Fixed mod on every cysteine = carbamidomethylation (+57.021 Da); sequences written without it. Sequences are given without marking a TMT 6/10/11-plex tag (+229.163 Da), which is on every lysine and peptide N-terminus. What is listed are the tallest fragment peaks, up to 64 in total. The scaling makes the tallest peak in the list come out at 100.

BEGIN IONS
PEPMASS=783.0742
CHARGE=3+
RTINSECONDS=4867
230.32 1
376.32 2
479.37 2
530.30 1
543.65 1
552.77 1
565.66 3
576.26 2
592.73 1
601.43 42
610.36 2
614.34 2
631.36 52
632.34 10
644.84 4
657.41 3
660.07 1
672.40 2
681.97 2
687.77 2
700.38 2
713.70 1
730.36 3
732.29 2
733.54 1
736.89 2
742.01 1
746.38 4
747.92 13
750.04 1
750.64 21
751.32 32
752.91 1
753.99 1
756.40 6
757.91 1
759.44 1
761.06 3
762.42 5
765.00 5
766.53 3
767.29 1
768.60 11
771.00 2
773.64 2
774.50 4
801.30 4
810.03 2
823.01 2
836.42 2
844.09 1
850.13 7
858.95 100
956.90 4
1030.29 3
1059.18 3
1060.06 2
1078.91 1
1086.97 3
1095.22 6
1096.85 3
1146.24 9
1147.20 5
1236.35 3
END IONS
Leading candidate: GTVNVTREDSPSEDPVFLR, probability 99%
Elemental formula: C98[13C]4H164N27[15N]O35
Matched intensity: 52%
Taxon: Homo sapiens
Identified fragments:
- 601.43: b9^2 or b4
- 631.36: y5 or y11^2
- 644.84: b10^2
- 700.38: b5
- 746.38: y6
- 858.95: b14^2
- 956.90: b16^2
- 1086.97: b18^2
- 1146.24: y10
- 1147.20: y10 M+1

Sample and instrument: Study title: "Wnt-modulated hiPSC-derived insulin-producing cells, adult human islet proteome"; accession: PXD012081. This one is from Homo sapiens. Recorded for this sample: run type: fraction series; material: hiPSC-derived pancreatic endocrine cells and adult pancreatic islets (mixed in TMT pool); extract: basic pH reversed-phase peptide fraction. Digestion of the proteins employed trypsin. Which instrument and fragmentation? Orbitrap Fusion and CID. Fragments were measured at unit resolution, so match them within 0.5 m/z.